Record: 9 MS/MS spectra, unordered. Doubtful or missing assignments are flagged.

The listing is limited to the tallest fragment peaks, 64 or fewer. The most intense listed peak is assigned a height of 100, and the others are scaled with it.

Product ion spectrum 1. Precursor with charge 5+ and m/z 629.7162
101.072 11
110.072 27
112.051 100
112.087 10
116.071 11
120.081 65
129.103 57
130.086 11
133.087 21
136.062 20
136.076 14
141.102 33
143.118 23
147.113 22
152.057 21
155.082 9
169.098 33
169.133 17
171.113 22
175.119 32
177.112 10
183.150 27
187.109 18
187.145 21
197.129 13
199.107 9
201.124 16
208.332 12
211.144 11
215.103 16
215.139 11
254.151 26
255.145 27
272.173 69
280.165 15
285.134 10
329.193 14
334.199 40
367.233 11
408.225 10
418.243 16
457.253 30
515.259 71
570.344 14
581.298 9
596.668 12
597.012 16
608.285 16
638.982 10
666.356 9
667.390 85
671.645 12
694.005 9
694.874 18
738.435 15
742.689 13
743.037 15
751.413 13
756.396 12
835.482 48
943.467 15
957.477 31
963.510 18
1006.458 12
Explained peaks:
| m/z | ion |
|---|---|
| 175.119 | y1+ |
| 272.173 | y2+ |
| 329.193 | y3+ |
| 457.253 | y4+ |
| 570.344 | y5+ |
| 667.390 | y6+ |
| 334.199 | y6++ |
| 738.435 | y7+ |
| 835.482 | y8+ |
| 418.243 | y8++ |
| 1006.458 | b17++ |
| 255.145 | y2-NH3+ |
| 199.107 | b2-NH3+ |
| 756.396 | b7-H3PO4+ |
| 957.477 | b17-H3PO4++ |
| 101.072 | imm. Q |
| 112.087 | imm. R-NH3 |
| 120.081 | imm. F |
Best match: KSS(ph)RVTDFPTEDDRPSLPVTPAPIQGPR picked at isotope +1
Conf.: low, 40%
Alternatives: KS(ph)SRVTDFPTEDDRPSLPVTPAPIQGPR picked at isotope +1 (very low, 25%); KSSRVT(ph)DFPTEDDRPSLPVTPAPIQGPR picked at isotope +1 (very low, 20%)

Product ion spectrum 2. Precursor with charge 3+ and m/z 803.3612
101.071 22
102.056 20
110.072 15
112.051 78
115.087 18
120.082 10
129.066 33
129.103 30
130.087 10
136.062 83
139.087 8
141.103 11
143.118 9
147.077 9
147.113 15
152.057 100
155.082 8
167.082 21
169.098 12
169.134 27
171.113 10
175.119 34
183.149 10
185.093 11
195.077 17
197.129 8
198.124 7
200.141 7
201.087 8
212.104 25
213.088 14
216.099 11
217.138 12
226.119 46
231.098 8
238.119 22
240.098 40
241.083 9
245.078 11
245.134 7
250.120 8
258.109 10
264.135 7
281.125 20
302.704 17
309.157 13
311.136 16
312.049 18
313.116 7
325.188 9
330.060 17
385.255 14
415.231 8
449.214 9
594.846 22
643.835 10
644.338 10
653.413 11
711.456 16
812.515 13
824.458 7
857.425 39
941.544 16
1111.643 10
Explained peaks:
| m/z | ion |
|---|---|
| 147.113 | y1+ |
| 711.456 | y6+ |
| 812.515 | y7+ |
| 941.544 | y8+ |
| 1111.643 | y10+ |
| 258.109 | b2+ |
| 129.103 | y1-H2O+ |
| 130.087 | y1-NH3+ |
| 240.098 | b2-H2O+ |
| 241.083 | b2-NH3+ |
| 311.136 | b3-H2O+ |
| 102.056 | a1+ |
| 101.071 | imm. Q |
Best match: EQAES(ph)PNDETDGIETPRPTIK picked at isotope +1
Conf.: medium, 75%
Alternatives: EQAESPNDET(ph)DGIETPRPTIK picked at isotope +1 (very low, 10%)

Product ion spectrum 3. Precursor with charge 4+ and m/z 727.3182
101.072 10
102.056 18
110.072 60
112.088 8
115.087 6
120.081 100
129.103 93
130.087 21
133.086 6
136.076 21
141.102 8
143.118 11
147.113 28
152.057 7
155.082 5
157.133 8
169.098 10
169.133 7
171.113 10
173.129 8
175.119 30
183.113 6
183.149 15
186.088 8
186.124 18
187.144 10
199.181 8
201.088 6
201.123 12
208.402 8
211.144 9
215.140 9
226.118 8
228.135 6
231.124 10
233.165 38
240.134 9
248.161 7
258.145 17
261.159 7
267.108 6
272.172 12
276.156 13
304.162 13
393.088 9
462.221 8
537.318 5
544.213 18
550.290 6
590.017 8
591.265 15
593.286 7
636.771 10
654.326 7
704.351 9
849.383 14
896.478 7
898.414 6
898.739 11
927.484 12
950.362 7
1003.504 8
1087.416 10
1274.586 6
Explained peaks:
| m/z | ion |
|---|---|
| 147.113 | y1+ |
| 276.156 | y2+ |
| 462.221 | y4+ |
| 591.265 | y5+ |
| 950.362 | y8+ |
| 1087.416 | y9+ |
| 544.213 | y9++ |
| 636.771 | y11++ |
| 261.159 | b2+ |
| 129.103 | y1-H2O+ |
| 130.087 | y1-NH3+ |
| 258.145 | y2-H2O+ |
| 233.165 | a2+ |
| 101.072 | imm. Q |
| 102.056 | imm. E |
| 110.072 | imm. H |
| 112.088 | imm. R-NH3 |
| 120.081 | imm. F |
Best match: IFGGQGHRPSEAS(ph)IDGKHEDDEGEEK picked at isotope +2
Conf.: low, 50%
Alternatives: IFGGQGHRPS(ph)EASIDGKHEDDEGEEK picked at isotope +2 (very low, 35%)

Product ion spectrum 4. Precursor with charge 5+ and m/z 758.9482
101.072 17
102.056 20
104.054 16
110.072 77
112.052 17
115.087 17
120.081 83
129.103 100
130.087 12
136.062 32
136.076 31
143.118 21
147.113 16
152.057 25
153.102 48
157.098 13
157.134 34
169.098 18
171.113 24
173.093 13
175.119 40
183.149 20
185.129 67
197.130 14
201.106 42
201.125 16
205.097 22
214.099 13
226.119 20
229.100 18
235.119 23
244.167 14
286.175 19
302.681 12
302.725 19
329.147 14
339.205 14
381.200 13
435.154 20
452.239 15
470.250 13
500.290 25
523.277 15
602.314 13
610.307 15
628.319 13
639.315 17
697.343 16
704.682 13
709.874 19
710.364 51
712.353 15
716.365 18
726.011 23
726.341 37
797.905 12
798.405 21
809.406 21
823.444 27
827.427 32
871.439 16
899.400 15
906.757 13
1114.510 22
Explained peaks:
| m/z | ion |
|---|---|
| 175.119 | y1+ |
| 185.129 | b2+ |
| 286.175 | b3+ |
| 381.200 | y3-H3PO4+ |
| 452.239 | y4-H3PO4+ |
| 523.277 | y5-H3PO4+ |
| 610.307 | y6-H3PO4+ |
| 697.343 | y7-H3PO4+ |
| 899.400 | y9-H3PO4+ |
| 157.134 | a2+ |
| 226.119 | int. PAG |
| 101.072 | imm. Q |
| 102.056 | imm. E |
| 104.054 | imm. M |
| 110.072 | imm. H |
| 136.076 | imm. Y |
Best match: LATPMGSTTIPHEQPAGRPGAQGYSASGASDSSAAHS(ph)R picked at isotope +2
Conf.: very low, 30%
Alternatives: LATPMGSTTIPHEQPAGRPGAQGYSASGASDS(ph)SAAHSR picked at isotope +2 (very low, 10%)

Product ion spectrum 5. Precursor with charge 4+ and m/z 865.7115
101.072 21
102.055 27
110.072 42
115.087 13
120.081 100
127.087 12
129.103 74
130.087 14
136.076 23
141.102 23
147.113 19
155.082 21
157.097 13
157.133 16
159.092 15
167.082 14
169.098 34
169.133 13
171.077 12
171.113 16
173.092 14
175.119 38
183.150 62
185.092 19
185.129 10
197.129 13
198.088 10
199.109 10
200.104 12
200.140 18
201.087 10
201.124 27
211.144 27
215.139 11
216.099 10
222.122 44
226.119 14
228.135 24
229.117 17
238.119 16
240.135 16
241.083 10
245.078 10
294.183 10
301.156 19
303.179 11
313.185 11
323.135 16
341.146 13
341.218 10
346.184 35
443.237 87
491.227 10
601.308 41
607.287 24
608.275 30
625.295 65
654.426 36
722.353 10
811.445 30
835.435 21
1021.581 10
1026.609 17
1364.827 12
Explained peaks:
| m/z | ion |
|---|---|
| 147.113 | y1+ |
| 654.426 | y6+ |
| 1026.609 | y9+ |
| 1364.827 | y12+ |
| 199.109 | b2+ |
| 625.295 | b7+ |
| 722.353 | b8+ |
| 835.435 | b9+ |
| 129.103 | y1-H2O+ |
| 130.087 | y1-NH3+ |
| 607.287 | b7-H2O+ |
| 608.275 | b7-NH3+ |
| 171.113 | a2+ |
| 226.119 | int. PAG |
| 294.183 | int. PPV |
| 101.072 | imm. Q |
| 110.072 | imm. H |
| 120.081 | imm. F |
Best match: TPAGPSNPIPSSS(ph)PAFATPVHPLKPFQPPVLTK picked at isotope +2
Conf.: low, 40%
Alternatives: TPAGPSNPIPSSSPAFAT(ph)PVHPLKPFQPPVLTK picked at isotope +2 (very low, 25%); TPAGPSNPIPSS(ph)SPAFATPVHPLKPFQPPVLTK picked at isotope +2 (very low, 10%); TPAGPSNPIPS(ph)SSPAFATPVHPLKPFQPPVLTK picked at isotope +2 (very low, 10%)

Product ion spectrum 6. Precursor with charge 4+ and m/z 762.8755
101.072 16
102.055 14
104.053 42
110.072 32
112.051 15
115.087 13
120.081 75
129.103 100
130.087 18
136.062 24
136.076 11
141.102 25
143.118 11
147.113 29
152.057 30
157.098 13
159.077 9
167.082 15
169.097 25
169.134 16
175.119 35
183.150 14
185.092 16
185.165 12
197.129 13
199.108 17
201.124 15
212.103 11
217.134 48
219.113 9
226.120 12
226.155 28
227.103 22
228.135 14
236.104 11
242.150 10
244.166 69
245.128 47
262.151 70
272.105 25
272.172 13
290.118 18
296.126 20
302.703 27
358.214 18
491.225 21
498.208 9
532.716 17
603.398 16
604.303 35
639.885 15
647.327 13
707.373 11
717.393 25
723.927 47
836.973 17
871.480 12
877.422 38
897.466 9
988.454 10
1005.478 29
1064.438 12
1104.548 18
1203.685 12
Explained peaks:
| m/z | ion |
|---|---|
| 147.113 | y1+ |
| 244.166 | y2+ |
| 639.885 | y11++ |
| 723.927 | y13++ |
| 836.973 | y15++ |
| 159.077 | b2+ |
| 290.118 | b3+ |
| 129.103 | y1-H2O+ |
| 130.087 | y1-NH3+ |
| 226.155 | y2-H2O+ |
| 871.480 | y16-H3PO4++ |
| 272.105 | b3-H2O+ |
| 358.214 | int. PFL |
| 102.055 | imm. E |
| 104.053 | imm. M |
| 120.081 | imm. F |
Best match: ASMMAPFLSSPSS(ph)PEPAPVRPLTENKPK picked at isotope +2
Conf.: low, 60%
Alternatives: ASMMAPFLSS(ph)PSSPEPAPVRPLTENKPK picked at isotope +2 (very low, 15%); ASMMAPFLS(ph)SPSSPEPAPVRPLTENKPK picked at isotope +2 (very low, 5%)

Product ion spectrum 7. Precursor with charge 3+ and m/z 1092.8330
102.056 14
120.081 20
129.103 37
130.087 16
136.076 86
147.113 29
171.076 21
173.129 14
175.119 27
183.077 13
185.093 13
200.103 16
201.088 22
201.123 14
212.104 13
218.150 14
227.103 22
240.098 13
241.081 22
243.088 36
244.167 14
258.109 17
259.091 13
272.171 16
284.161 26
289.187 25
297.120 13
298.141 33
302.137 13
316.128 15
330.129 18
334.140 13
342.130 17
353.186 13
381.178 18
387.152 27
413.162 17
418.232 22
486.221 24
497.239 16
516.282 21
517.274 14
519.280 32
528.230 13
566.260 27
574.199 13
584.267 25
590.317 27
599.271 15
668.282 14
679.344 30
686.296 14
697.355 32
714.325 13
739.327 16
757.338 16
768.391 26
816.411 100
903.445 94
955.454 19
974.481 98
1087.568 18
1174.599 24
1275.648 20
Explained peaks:
| m/z | ion |
|---|---|
| 147.113 | y1+ |
| 218.150 | y2+ |
| 289.187 | y3+ |
| 418.232 | y4+ |
| 519.280 | y5+ |
| 590.317 | y6+ |
| 816.411 | y8+ |
| 903.445 | y9+ |
| 974.481 | y10+ |
| 1087.568 | y11+ |
| 1174.599 | y12+ |
| 1275.648 | y13+ |
| 129.103 | y1-H2O+ |
| 130.087 | y1-NH3+ |
| 201.123 | y2-NH3+ |
| 171.076 | b2-H3PO4+ |
| 284.161 | b3-H3PO4+ |
| 183.077 | int. EA-H2O |
| 185.093 | int. SP |
| 200.103 | int. AQ |
| 201.088 | int. EA |
| 227.103 | int. PE |
| 298.141 | int. PEA |
| 302.137 | int. EAT |
| 528.230 | int. PEATE |
| 599.271 | int. PEATEA |
| 102.056 | imm. E |
| 136.076 | imm. Y |
Best match: TS(ph)ISSGSIAQASTYSGSTAYTSIASPEATEAAK picked at isotope +1
Conf.: very low, 25%
Alternatives: TSISSGS(ph)IAQASTYSGSTAYTSIASPEATEAAK picked at isotope +1 (very low, 20%); TSISS(ph)GSIAQASTYSGSTAYTSIASPEATEAAK picked at isotope +1 (very low, 15%); TSIS(ph)SGSIAQASTYSGSTAYTSIASPEATEAAK picked at isotope +1 (very low, 10%)

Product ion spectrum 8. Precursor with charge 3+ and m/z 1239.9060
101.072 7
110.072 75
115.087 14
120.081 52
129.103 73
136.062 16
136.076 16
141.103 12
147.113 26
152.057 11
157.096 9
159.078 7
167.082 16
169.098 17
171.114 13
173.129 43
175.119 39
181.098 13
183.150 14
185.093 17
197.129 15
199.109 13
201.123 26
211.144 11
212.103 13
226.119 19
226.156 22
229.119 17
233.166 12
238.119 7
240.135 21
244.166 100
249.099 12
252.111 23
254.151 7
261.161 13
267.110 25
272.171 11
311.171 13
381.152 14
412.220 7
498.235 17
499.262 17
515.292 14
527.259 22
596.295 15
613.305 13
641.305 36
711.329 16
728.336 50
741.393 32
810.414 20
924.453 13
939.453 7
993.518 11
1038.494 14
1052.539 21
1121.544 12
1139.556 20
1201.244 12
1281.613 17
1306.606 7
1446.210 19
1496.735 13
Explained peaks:
| m/z | ion |
|---|---|
| 147.113 | y1+ |
| 244.166 | y2+ |
| 515.292 | y4+ |
| 741.393 | y6+ |
| 261.161 | b2+ |
| 527.259 | b4+ |
| 641.305 | b5+ |
| 728.336 | b6+ |
| 924.453 | b8+ |
| 1038.494 | b9+ |
| 1139.556 | b10+ |
| 129.103 | y1-H2O+ |
| 226.156 | y2-H2O+ |
| 810.414 | y7-H3PO4+ |
| 939.453 | y8-H3PO4+ |
| 1052.539 | y9-H3PO4+ |
| 1281.613 | y11-H3PO4+ |
| 1496.735 | y13-H3PO4+ |
| 1121.544 | b10-H2O+ |
| 1306.606 | b12-NH3+ |
| 233.166 | a2+ |
| 157.096 | int. SP-CO |
| 159.078 | int. SA |
| 167.082 | int. SP-H2O |
| 171.114 | int. TP-CO |
| 173.129 | int. IS-CO |
| 181.098 | int. TP-H2O |
| 185.093 | int. SP |
| 197.129 | int. PV |
| 199.109 | int. TP |
| 201.123 | int. IS |
| 229.119 | int. DL |
| 249.099 | int. EH-H2O |
| 252.111 | int. HN |
| 267.110 | int. EH |
| 311.171 | int. PVN |
| 381.152 | int. EHN |
| 412.220 | int. PVNT |
| 498.235 | int. PERD |
| 110.072 | imm. H |
| 120.081 | imm. F |
Best match: IFEHNSPVNTPSPSAATEEISKNDLES(ph)PERDPK picked at isotope +2
Conf.: high, 99%
Calculated monoisotopic mass: 3714.7050 Da

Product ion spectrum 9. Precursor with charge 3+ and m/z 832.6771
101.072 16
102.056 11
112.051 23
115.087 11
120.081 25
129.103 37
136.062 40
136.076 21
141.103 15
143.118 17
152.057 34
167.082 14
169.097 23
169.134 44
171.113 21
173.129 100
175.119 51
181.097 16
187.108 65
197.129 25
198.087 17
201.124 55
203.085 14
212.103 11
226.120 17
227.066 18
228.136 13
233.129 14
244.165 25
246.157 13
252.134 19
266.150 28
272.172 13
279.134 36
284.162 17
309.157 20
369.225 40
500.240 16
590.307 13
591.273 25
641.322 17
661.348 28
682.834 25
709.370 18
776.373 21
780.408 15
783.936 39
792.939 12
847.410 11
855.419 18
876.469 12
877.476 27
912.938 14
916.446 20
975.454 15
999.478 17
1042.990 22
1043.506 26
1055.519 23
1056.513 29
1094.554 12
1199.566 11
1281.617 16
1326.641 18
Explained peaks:
| m/z | ion |
|---|---|
| 175.119 | y1+ |
| 246.157 | y2+ |
| 590.307 | y5+ |
| 661.348 | y6+ |
| 776.373 | y7+ |
| 847.410 | y8+ |
| 198.087 | b3-H2O+ |
| 102.056 | imm. E |
Best match: GSANGEDISTVPTAT(ph)S(ph)ADAC(cam)ALAR picked at isotope +1
Conf.: very low, 20%
Alternatives: GSANGEDISTVPT(ph)ATS(ph)ADAC(cam)ALAR picked at isotope +1 (very low, 20%); GSANGEDIST(ph)VPTATS(ph)ADAC(cam)ALAR picked at isotope +1 (very low, 20%); GSANGEDIS(ph)TVPTATS(ph)ADAC(cam)ALAR picked at isotope +1 (very low, 10%)

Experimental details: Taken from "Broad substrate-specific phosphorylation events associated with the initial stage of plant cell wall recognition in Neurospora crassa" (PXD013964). Organism(s): Neurospora crassa. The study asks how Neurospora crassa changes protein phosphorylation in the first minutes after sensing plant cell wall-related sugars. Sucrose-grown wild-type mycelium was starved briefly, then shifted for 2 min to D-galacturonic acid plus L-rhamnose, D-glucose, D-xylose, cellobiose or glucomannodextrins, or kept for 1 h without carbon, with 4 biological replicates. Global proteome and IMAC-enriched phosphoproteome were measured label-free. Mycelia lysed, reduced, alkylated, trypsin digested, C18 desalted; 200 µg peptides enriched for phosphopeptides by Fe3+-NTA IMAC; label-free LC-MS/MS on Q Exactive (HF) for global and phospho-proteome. Digest: trypsin.